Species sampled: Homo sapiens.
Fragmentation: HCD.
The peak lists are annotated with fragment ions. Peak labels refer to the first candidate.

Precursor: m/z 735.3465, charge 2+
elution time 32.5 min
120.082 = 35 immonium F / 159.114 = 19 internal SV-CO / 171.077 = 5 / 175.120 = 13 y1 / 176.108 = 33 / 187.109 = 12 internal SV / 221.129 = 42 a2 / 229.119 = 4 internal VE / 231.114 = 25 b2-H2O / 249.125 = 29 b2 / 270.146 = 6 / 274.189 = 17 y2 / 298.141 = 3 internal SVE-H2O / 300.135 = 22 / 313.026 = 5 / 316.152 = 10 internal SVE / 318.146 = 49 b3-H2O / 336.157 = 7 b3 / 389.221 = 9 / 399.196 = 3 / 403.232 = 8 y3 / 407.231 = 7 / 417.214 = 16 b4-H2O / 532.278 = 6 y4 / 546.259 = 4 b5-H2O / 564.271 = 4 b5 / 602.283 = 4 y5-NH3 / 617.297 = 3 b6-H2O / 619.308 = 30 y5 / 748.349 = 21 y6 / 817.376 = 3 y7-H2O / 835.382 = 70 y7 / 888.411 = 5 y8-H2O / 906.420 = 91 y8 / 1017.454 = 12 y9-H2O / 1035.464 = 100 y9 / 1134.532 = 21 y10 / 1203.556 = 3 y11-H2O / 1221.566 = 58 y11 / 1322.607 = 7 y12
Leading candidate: FTSVEASESEEVR
Estimated confidence: very strong
Share of listed intensity explained: 89%
From protein: Calpain small subunit 2 (CAPNS2, Q96L46)
Protein positions: 67-79
Protein's organism: Homo sapiens
Precursor neutral mass: 1468.678 Da
Stretches of unproven order: none